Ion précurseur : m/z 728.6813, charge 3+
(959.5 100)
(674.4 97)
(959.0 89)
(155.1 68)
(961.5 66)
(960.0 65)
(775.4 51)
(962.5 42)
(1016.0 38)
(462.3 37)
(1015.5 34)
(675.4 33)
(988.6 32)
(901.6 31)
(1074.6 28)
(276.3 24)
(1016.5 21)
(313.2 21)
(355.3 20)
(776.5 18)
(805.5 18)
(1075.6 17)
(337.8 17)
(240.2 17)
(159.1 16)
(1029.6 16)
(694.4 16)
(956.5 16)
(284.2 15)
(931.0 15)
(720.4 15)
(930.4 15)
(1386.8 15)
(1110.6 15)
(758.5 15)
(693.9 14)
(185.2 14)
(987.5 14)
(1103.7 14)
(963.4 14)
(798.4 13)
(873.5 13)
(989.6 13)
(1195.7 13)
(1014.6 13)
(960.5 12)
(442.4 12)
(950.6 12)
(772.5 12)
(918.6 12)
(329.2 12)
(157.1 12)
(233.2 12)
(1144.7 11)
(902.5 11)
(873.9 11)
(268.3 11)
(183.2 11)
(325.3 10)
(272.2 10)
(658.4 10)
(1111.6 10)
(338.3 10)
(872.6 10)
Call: GPIGDDENPSKIWTPDGETR, confident
Modified residues: none | Formula: C93H142N26O35 | Share of listed intensity explained: 51% | Bond coverage: 10 of 19 | Protein match: Blue (Type 1) copper domain protein (Nmar_1102, A9A4M0) | Order not fixed by the main ion series: G1-P2, D5-N8, P9-K11, P15-D16, G17-E18, T19-R20
Ions assigned:
(959.5 100) [?]
(674.4 97) [y6]
(959.0 89) [y17++]
(155.1 68) [b2]
(961.5 66) [y8]
(960.0 65) [?]
(775.4 51) [y7]
(962.5 42) [y8 M+1]
(1016.0 38) [?]
(462.3 37) [y4]
(1015.5 34) [y18++]
(675.4 33) [y6 M+1]
(988.6 32) [?]
(901.6 31) [?]
(1074.6 28) [y9]
(276.3 24) [y2]
(1016.5 21) [?]
(313.2 21) [?]
(355.3 20) [?]
(776.5 18) [y7 M+1]
(805.5 18) [?]
(1075.6 17) [y9 M+1]
(337.8 17) [y6++]
(240.2 17) [a3]
(159.1 16) [Imm-W]
(1029.6 16) [?]
(694.4 16) [?]
(956.5 16) [?]
(284.2 15) [?]
(931.0 15) [?]
(720.4 15) [?]
(930.4 15) [y16++]
(1386.8 15) [y12]
(1110.6 15) [b11]
(758.5 15) [?]
(693.9 14) [y12++]
(185.2 14) [?]
(987.5 14) [?]
(1103.7 14) [?]
(963.4 14) [?]
(798.4 13) [b8]
(873.5 13) [?]
(989.6 13) [?]
(1195.7 13) [?]
(1014.6 13) [?]
(960.5 12) [?]
(442.4 12) [?]
(950.6 12) [?]
(772.5 12) [?]
(918.6 12) [?]
(329.2 12) [?]
(157.1 12) [y1-H2O]
(233.2 12) [?]
(1144.7 11) [?]
(902.5 11) [?]
(873.9 11) [?]
(268.3 11) [b3]
(183.2 11) [?]
(325.3 10) [b4]
(272.2 10) [?]
(658.4 10) [?]
(1111.6 10) [b11 M+1]
(338.3 10) [?]
(872.6 10) [?]

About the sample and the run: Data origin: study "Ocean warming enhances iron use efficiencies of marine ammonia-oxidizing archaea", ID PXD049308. The origin of the sample is Nitrosopumilus maritimus SCM1. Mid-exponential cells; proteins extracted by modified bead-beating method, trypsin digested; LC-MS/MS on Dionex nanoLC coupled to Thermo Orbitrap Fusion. Experimental condition: strain: SCM1; material: whole cells; medium: trace metal clean medium with 1 mM ammonia. Digestion protease: trypsin. Run on Orbitrap Fusion. MS2 resolution: low (0.5 m/z tolerance).